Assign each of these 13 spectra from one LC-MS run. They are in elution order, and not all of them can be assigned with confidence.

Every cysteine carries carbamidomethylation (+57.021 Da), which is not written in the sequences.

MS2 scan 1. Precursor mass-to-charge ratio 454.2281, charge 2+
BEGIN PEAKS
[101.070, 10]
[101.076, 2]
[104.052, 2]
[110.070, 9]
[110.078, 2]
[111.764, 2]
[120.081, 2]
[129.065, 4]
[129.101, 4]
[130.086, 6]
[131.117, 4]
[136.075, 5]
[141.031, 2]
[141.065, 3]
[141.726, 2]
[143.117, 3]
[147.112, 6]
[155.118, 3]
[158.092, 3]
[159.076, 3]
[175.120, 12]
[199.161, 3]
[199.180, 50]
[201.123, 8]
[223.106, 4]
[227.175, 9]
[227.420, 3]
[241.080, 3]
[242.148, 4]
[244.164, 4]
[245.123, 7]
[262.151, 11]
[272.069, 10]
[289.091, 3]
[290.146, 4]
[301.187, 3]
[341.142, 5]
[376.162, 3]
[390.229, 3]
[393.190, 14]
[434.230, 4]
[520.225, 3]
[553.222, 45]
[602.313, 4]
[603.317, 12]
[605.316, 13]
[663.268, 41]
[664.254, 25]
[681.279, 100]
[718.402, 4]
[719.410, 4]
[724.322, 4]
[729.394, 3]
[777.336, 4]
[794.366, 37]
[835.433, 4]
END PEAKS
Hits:
1. LLQCMSR	99%
PTMs: only the fixed ones; Intensity explained: 70%
Peak assignments:
681.28 y5
199.18 a2
553.22 y4
663.27 y5-H2O
794.37 y6
664.25 y5-NH3
393.19 y3
175.12 y1
262.15 y2
101.07 immonium Q
227.18 b2
245.12 y2-NH3
341.14 y5++
242.15 int(LQ)
777.34 y6-NH3
158.09 y1-NH3
376.16 y3-NH3
104.05 immonium M

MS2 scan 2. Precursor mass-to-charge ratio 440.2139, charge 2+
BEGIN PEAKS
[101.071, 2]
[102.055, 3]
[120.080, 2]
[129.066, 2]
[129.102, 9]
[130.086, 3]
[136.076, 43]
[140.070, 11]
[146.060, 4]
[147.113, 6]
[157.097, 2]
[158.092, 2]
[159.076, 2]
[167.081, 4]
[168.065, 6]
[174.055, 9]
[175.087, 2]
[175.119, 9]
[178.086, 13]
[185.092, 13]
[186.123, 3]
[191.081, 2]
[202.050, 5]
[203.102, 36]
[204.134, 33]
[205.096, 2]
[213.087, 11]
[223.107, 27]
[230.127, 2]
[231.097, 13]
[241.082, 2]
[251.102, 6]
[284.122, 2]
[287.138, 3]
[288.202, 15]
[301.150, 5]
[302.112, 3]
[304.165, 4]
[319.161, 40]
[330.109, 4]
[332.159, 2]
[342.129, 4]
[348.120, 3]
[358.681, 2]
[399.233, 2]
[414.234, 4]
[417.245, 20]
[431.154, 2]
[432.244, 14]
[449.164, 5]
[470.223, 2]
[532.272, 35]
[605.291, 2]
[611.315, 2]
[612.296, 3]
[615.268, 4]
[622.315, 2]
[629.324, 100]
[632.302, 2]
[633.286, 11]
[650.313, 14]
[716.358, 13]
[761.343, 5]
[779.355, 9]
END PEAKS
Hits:
1. YSPDELR	99%
PTMs: none; Intensity explained: 50%
Peak assignments:
629.32 y5
136.08 immonium Y
532.27 y4
223.11 a2
417.25 y3
288.20 y2
716.36 y6
185.09 int(SP)
213.09 int(PD)
175.12 y1
251.10 b2
342.13 int(PDE)
167.08 int(SP-H2O)
612.30 y5-NH3
102.06 immonium E
157.10 int(SP-CO)
158.09 y1-NH3
399.23 y3-H2O
358.68 y6++
611.32 y5-H2O

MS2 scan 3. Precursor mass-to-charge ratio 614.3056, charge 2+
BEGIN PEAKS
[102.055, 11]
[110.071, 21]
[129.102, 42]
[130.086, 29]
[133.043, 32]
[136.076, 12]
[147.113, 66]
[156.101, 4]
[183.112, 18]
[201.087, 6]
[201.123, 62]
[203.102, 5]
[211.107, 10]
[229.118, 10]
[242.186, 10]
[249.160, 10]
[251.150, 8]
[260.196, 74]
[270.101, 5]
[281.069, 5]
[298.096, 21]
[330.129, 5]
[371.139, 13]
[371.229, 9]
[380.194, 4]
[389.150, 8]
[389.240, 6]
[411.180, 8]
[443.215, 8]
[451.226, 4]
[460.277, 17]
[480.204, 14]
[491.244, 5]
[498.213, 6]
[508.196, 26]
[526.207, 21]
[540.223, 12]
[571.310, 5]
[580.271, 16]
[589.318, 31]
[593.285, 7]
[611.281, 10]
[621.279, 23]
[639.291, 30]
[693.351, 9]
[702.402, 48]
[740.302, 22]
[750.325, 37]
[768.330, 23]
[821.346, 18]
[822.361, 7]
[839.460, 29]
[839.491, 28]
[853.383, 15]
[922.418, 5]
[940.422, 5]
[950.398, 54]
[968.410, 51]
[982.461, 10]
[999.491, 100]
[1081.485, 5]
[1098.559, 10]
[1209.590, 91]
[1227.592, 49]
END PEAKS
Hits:
1. EVCHLEAELK	99%
PTMs: only the fixed ones; Intensity explained: 74%
Peak assignments:
999.49 y8
260.20 y2
147.11 y1
201.12 a2
950.40 b8-H2O
968.41 b8
702.40 y6
129.10 y1-H2O
750.33 b6-H2O
133.04 immonium C(cam)
589.32 y5
639.29 b5
130.09 y1-NH3
839.46 y7
508.20 b4-H2O
621.28 b5-H2O
768.33 b6
526.21 b4
298.10 int(CH)
110.07 immonium H
460.28 y4
371.14 b3-H2O
540.22 int(CHLE)
102.06 a1
229.12 b2
242.19 y2-H2O
211.11 b2-H2O
1098.56 y9
982.46 y8-NH3
371.23 y3-H2O
411.18 b7-H2O++
443.22 int(LEAE)
389.15 b3
251.15 int(HL)
201.09 int(EA)
498.21 a4
389.24 y3
571.31 y5-H2O
270.10 int(CH-CO)
491.24 y8-H2O++
940.42 a8
330.13 int(EAE)
380.19 int(HLE)
451.23 int(HLEA)

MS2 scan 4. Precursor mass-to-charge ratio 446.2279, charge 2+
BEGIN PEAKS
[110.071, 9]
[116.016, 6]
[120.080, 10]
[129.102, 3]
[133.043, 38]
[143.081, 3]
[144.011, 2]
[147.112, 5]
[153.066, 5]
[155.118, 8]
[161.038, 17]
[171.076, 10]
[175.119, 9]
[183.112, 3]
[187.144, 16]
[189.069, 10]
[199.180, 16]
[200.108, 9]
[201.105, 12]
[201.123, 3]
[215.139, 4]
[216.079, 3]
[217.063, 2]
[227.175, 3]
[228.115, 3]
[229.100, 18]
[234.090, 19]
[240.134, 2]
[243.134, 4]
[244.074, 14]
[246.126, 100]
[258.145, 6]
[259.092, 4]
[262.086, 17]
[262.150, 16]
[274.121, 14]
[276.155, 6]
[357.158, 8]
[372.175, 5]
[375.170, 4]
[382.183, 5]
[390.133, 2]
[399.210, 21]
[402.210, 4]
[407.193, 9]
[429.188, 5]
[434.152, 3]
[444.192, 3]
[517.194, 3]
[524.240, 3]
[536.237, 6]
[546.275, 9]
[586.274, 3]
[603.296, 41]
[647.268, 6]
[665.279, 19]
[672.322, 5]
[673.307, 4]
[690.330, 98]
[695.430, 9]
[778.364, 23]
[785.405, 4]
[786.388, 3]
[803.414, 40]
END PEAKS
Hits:
1. ILEEMEK	70%
2. LLEEMEK	15%
Peak assignments (first sequence):
778.36 y6
665.28 y5
199.18 a2
407.19 y3
536.24 y4
276.16 y2
647.27 y5-H2O
258.15 y2-H2O
147.11 y1
227.18 b2
129.10 y1-H2O

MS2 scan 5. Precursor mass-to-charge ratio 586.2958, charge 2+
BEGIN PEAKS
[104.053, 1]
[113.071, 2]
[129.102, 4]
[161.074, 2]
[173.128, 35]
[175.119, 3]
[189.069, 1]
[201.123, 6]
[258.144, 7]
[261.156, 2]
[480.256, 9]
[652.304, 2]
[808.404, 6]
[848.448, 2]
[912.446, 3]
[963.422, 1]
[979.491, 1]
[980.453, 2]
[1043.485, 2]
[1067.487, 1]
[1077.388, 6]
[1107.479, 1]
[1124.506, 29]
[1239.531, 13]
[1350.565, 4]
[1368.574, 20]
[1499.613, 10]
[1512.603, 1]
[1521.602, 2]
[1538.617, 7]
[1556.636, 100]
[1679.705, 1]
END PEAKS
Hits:
1. KMYLM(ox)LDNK	75%
2. KERGTFDYR	5%
Peak assignments (first sequence):
129.10 y1-H2O
912.45 y7
261.16 y2
1043.49 y8
848.45 y7-CH4SO
979.49 y8-CH4SO
104.05 immonium M

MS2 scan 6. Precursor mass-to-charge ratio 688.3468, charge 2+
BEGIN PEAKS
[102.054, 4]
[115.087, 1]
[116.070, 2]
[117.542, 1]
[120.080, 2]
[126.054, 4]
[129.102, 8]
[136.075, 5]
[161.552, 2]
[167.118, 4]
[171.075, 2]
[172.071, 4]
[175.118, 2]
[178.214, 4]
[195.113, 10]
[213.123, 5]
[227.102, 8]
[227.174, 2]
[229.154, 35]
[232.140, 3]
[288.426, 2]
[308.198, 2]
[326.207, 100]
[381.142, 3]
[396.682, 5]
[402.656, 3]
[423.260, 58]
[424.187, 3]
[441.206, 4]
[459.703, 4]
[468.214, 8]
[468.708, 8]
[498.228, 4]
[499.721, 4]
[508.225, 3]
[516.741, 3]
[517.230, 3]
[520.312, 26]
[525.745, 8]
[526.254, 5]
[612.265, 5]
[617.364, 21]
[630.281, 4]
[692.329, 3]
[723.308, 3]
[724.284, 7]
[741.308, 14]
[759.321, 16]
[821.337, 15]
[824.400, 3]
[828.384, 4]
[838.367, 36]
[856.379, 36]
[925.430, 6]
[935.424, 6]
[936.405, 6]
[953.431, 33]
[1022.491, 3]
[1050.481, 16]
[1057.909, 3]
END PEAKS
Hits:
1. ESNKGNEPPPPPL	99%
PTMs: none; Intensity explained: 81%
Peak assignments:
326.21 y3
423.26 y4
838.37 b8-H2O
856.38 b8
229.15 y2
953.43 b9
520.31 y5
617.36 y6
1050.48 b10
759.32 b7
741.31 b7-H2O
195.11 int(PP)
468.21 b9-H2O++
227.10 int(EP)
468.71 b9-NH3++
525.75 b10++
925.43 a9
935.42 b9-H2O
936.41 b9-NH3
102.05 a1
630.28 b6
828.38 a8
441.21 b4-H2O
172.07 int(GN)
498.23 b5-H2O
167.12 int(PP-CO)
1022.49 a10
516.74 b10-H2O++
517.23 b10-NH3++
308.20 y3-H2O

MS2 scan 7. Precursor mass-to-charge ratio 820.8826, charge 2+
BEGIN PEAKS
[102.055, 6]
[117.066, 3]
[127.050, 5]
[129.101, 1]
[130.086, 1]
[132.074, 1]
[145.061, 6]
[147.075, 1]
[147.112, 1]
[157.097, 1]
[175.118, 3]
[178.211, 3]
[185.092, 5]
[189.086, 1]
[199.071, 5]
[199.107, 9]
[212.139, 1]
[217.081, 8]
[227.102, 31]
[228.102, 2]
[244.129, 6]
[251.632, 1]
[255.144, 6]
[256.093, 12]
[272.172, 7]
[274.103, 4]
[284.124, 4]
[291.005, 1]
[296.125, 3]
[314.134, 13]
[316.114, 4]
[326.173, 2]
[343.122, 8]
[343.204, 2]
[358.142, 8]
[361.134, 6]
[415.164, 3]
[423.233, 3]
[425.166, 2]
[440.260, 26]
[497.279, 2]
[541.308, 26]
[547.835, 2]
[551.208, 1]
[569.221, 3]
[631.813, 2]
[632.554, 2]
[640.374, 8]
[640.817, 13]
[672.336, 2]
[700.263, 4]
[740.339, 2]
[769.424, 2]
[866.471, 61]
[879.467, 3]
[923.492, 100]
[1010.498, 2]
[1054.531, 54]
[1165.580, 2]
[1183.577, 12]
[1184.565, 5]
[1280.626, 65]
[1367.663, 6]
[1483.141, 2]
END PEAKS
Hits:
1. GSESPEMGPEVTPAPR	99%
PTMs: none; Intensity explained: 92%
Peak assignments:
923.49 y9
1280.63 y12
866.47 y8
1054.53 y10
227.10 int(PE)
541.31 y5
440.26 y4
640.82 y12++
314.13 int(ESP)
256.09 b3-H2O
1183.58 y11
199.11 int(TP)
640.37 y6
358.14 int(PEM)
217.08 int(SE)
343.12 b4-H2O
272.17 y2
255.14 y2-NH3
361.13 b4
145.06 b2
102.06 immonium E
1367.66 y13
127.05 b2-H2O
199.07 int(SE-H2O)
185.09 int(SP)
274.10 b3
700.26 b7-H2O
284.12 int(GPE)
117.07 a2
415.16 int(PEMG)
569.22 b6-H2O
175.12 y1
296.13 int(ESP-H2O)
423.23 y4-NH3
631.81 y12-H2O++
740.34 y14-NH3++
769.42 y7
326.17 int(PEV)
343.20 y3
189.09 int(SE-CO)
157.10 int(SP-CO)

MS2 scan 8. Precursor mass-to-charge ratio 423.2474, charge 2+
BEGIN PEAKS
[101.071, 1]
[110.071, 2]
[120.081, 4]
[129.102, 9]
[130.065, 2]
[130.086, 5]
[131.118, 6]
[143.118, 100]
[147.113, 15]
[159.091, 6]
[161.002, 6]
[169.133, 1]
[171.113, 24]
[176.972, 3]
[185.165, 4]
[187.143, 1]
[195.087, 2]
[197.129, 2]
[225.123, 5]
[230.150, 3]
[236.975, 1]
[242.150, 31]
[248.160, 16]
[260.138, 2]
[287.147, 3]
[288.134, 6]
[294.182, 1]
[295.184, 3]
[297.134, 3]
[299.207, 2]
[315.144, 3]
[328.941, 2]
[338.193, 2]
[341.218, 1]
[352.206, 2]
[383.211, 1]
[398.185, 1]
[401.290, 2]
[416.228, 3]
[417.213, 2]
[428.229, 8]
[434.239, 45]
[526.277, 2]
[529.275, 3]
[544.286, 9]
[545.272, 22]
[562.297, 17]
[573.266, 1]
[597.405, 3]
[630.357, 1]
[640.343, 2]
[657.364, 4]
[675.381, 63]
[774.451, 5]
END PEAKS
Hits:
1. AVLQWTK	99%
PTMs: none; Intensity explained: 86%
Peak assignments:
143.12 a2
675.38 y5
434.24 y3
242.15 int(LQ)
171.11 b2
545.27 y4-NH3
562.30 y4
248.16 y2
147.11 y1
129.10 y1-H2O
544.29 y4-H2O
428.23 int(LQW)
159.09 immonium W
288.13 int(WT)
774.45 y6
130.09 y1-NH3
657.36 y5-H2O
230.15 y2-H2O
315.14 int(QW)
529.28 int(LQWT)
416.23 y3-H2O
260.14 int(WT-CO)
417.21 y3-NH3
338.19 y5++
341.22 int(VLQ)
101.07 immonium Q

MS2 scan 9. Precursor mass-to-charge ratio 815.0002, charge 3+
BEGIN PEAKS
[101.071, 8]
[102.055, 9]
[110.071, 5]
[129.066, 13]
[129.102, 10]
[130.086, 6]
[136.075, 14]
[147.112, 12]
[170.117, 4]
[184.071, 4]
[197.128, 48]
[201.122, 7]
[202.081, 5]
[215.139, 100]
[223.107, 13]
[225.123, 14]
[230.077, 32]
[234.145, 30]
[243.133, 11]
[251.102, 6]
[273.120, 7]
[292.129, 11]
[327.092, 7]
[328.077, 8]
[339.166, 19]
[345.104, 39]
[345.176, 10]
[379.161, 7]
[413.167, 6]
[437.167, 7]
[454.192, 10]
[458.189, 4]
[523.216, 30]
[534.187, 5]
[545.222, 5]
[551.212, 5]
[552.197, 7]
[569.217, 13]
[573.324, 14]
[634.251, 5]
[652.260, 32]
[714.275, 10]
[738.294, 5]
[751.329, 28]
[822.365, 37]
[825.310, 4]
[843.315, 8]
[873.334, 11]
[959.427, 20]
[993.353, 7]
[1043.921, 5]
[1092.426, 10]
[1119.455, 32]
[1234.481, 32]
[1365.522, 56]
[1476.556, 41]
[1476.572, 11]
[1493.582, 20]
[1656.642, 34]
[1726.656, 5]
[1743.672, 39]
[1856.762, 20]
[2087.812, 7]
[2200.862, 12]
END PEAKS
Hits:
1. EINDDLSYQMDCHAVECESK	99%
PTMs: only the fixed ones; Intensity explained: 81%
Peak assignments:
215.14 a2
1365.52 y11
1476.56 y12-NH3
1743.67 y14
345.10 int(NDD)
822.37 y7
1656.64 y13
652.26 y5
230.08 int(ND)
1119.46 y9
1234.48 y10
234.15 y2
523.22 y4
751.33 y6
1493.58 y12
959.43 y8
1856.76 y15
339.17 b3-H2O
225.12 b2-H2O
136.08 immonium Y
223.11 int(SY-CO)
569.22 b5-H2O
2200.86 y18
147.11 y1
243.13 b2
292.13 int(YQ)
129.10 y1-H2O
1092.43 y18-NH3++
454.19 b4-H2O
345.18 y3-H2O
102.06 a1
101.07 immonium Q
201.12 int(LS)
379.16 int(SYQ)
130.09 y1-NH3
251.10 int(SY)
1726.66 y14-NH3
738.29 y12-H2O++
202.08 int(ND-CO)
634.25 y5-H2O
110.07 immonium H
458.19 int(INDD)

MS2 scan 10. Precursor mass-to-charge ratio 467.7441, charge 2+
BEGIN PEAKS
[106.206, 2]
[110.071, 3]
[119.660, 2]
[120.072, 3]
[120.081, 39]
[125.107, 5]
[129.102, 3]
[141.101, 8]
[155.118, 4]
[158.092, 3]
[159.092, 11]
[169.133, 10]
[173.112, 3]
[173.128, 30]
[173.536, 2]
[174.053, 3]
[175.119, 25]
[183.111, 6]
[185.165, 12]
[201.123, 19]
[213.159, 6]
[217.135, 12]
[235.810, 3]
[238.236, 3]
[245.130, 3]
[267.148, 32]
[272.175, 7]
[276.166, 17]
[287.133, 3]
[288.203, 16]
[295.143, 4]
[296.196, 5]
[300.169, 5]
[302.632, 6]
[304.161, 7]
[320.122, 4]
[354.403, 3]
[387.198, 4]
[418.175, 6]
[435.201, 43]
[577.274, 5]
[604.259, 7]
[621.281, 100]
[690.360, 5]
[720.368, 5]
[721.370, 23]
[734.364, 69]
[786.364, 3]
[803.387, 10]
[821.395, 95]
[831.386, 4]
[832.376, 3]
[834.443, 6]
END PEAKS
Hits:
1. LSLWMER	99%
PTMs: none; Intensity explained: 64%
Peak assignments:
621.28 y4
821.40 y6
734.36 y5
435.20 y3
173.13 a2
175.12 y1
201.12 b2
159.09 immonium W
803.39 y6-H2O
272.18 int(LW-CO)
604.26 y4-NH3
304.16 y2
302.63 y4-NH3++
418.18 y3-NH3
183.11 b2-H2O
296.20 b3-H2O
300.17 int(LW)
287.13 y2-NH3
158.09 y1-NH3

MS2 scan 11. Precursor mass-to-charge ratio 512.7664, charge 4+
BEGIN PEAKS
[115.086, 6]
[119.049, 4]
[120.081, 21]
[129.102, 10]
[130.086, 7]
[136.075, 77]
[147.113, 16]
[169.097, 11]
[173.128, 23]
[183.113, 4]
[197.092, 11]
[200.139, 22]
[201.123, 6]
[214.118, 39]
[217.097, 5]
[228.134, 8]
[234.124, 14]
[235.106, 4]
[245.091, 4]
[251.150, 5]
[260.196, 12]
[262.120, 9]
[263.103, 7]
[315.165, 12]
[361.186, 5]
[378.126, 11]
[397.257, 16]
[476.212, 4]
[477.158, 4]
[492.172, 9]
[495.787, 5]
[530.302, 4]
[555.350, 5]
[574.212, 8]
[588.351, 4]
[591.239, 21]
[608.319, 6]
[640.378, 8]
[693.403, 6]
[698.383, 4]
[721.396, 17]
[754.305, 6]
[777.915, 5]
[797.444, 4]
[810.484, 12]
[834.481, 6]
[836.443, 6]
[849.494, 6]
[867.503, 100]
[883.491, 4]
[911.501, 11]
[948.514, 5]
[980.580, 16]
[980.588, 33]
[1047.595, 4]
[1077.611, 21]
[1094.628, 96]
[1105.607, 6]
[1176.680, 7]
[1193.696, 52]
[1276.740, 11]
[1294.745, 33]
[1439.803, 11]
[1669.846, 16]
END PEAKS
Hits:
1. VNFDDYTVNLGGLKDHIK	99%
PTMs: none; Intensity explained: 85%
Peak assignments:
867.50 y8
1094.63 y10
136.08 immonium Y
1193.70 y11
214.12 b2
980.59 y9
1294.75 y12
173.13 int(TV-CO)
200.14 int(NL-CO)
120.08 immonium F
1077.61 y10-NH3
591.24 b5
147.11 y1
397.26 y3
1669.85 y15-H2O
234.12 int(NF-CO)
315.17 int(TVN)
260.20 y2
810.48 y7
378.13 int(FDD)
197.09 b2-NH3
1276.74 y12-H2O
1439.80 y13-H2O
129.10 y1-H2O
492.17 int(NFDD)
262.12 int(NF)
228.13 int(NL)
574.21 b5-NH3
640.38 y5
130.09 y1-NH3
1176.68 y11-NH3
263.10 int(FD)
849.49 y8-H2O
201.12 int(TV)
754.31 b6
251.15 int(HI)
777.92 y14-H2O++
361.19 b3
183.11 int(TV-H2O)
476.21 b4
588.35 y11-H2O++
235.11 int(FD-CO)

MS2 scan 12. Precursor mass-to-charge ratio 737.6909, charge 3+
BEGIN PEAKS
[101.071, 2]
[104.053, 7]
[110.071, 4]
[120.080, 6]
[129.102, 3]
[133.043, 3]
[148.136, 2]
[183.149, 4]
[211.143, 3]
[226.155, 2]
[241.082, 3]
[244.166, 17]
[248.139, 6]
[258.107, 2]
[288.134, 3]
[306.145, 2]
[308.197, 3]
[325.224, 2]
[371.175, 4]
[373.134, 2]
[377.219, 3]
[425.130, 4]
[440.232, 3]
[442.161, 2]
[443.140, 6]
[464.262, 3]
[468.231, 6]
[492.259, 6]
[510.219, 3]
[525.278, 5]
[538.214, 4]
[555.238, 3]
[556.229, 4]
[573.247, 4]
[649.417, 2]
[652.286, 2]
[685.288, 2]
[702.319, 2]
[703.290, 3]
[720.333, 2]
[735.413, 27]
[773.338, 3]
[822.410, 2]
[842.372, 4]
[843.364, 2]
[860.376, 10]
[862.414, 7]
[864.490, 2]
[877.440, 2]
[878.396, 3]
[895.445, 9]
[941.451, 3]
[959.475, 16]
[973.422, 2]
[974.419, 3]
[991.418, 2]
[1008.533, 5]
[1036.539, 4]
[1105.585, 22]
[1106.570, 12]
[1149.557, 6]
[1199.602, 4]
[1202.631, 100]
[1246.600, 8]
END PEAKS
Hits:
1. QEDSLFASMPPLCPIGSHPK	99%
PTMs: only the fixed ones; Intensity explained: 73%
Peak assignments:
1202.63 y11
735.41 y7
1105.59 y10
244.17 y2
860.38 b8-H2O
895.45 y8
104.05 immonium M
468.23 int(PPLC)
120.08 immonium F
443.14 b4-NH3
492.26 int(PIGSH)
525.28 y5
1008.53 y9
371.18 int(PLC)
556.23 b5-NH3
110.07 immonium H
183.15 int(PL-CO)
573.25 b5
133.04 immonium C(cam)
211.14 int(PL)
555.24 b5-H2O
241.08 b2-NH3
288.13 int(FAS-H2O)
773.34 b7-H2O
878.40 b8
129.10 y1-H2O
308.20 int(PPL)
703.29 b6-NH3
991.42 b9-H2O
226.16 y2-H2O
373.13 b3
702.32 b6-H2O
101.07 a1
877.44 y8-H2O
258.11 b2
720.33 b6
306.15 int(FAS)
442.16 b4-H2O

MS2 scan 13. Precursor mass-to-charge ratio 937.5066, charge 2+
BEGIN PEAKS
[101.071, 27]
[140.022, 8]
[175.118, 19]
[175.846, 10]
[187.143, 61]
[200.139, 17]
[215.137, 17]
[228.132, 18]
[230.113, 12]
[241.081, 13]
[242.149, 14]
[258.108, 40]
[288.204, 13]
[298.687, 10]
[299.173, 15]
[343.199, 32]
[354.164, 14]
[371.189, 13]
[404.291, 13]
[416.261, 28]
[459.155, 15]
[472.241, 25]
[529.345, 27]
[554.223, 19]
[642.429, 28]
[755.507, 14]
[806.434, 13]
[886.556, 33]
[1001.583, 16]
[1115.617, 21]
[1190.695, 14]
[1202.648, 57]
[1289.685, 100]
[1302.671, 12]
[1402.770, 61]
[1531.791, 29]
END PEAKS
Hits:
1. TLQELSSNDMLLLQLR	99%
PTMs: none; Intensity explained: 78%
Peak assignments:
1289.69 y11
1402.77 y12
187.14 a2
1202.65 y10
258.11 int(QE)
886.56 y7
343.20 b3
1531.79 y13
416.26 y3
642.43 y5
101.07 immonium Q
529.35 y4
472.24 b4
1115.62 y9
175.12 y1
215.14 b2
1001.58 y8
242.15 int(LQ)
755.51 y6
288.20 y2
371.19 int(LQE)
230.11 int(QE-CO)

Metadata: Deep-scale proteomes of cell line models used in SARS-CoV-2 research (Calu-3, Caco-2, ACE2-transfected A549, Vero E6) and proteome changes upon viral infection of Vero E6 cells, reanalysed here. Enzyme: trypsin. Instrument: Orbitrap Fusion Lumos.